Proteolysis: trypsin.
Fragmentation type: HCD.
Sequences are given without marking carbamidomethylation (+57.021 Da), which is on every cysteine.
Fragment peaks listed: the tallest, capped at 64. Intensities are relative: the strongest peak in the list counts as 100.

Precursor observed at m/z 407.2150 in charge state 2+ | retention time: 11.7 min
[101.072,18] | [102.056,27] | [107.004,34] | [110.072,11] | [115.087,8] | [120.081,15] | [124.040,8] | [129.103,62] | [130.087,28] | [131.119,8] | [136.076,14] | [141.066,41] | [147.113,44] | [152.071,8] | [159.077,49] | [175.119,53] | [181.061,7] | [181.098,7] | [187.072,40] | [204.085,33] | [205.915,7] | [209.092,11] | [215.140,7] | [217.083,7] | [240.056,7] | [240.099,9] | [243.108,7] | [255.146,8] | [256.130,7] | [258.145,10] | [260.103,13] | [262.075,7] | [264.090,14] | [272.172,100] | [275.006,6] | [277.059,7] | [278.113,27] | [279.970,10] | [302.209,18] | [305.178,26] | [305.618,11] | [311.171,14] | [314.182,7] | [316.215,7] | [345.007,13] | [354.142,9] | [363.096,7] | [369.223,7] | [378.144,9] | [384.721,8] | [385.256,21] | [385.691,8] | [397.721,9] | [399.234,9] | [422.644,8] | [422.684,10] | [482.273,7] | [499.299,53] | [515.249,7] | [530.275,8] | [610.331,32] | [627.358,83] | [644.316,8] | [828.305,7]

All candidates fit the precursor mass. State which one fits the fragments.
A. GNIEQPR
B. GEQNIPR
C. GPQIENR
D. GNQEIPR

B. Matched b and y ions by option: 2 for A, 7 for B, 1 for C and 3 for D.

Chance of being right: 99%
Matched peaks:
- y2, 272.172
- y5, 627.358
- y4, 499.299
- y1, 175.119
- a2, 159.077
- b2, 187.072
- y5-NH3, 610.331
- imm E, 102.056
- y3, 385.256
- imm Q, 101.072
- y2-NH3, 255.146
- y4-NH3, 482.273
- y5^2+, 314.182